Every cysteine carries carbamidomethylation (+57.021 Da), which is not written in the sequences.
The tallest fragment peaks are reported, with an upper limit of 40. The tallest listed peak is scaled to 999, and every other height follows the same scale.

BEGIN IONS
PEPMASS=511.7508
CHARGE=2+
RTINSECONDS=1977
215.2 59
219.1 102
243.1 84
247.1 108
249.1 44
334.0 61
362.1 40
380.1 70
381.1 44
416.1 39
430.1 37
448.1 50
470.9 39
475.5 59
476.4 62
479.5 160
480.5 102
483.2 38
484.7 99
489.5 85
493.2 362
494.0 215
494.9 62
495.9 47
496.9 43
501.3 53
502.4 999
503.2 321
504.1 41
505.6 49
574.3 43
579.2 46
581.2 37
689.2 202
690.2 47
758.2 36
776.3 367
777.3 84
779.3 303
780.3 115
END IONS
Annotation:
mz,ion
416.1,y4
503.2,y5
574.3,y6
689.2,y7
776.3,y8
247.1,b2
334.0,b3
243.1,y5-H2O++
758.2,y8-H2O
219.1,a2
579.2,a6
502.4,p-H2O++
504.1,y5 M+1
690.2,y7 M+1
777.3,y8 M+1
Peptide: M(ox)VSN(deam)ASALGR 90%
PTMs: oxidation on M1 and deamidation on N4; Monoisotopic mass: 1021.4862 Da; Error: +0.8 ppm; Matched intensity: 53%; Cleavages seen: 5 of 9; Protein's organism: Escherichia coli; Neutral mass: 1021.487 Da; Residues the ladder does not order: M1-V2, A7-R10

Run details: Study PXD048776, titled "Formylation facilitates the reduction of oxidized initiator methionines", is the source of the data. The sample was sourced from Escherichia coli. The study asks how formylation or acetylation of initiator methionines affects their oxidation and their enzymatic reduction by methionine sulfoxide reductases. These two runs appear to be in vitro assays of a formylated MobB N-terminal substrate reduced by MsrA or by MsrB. Sample conditions: method: C18 nanoLC, Orbitrap Fusion Lumos, positive mode, DDA CID. Proteolysis: trypsin. MS2 fragmentation method: CID. Expect fragment mass errors of up to 0.5 m/z.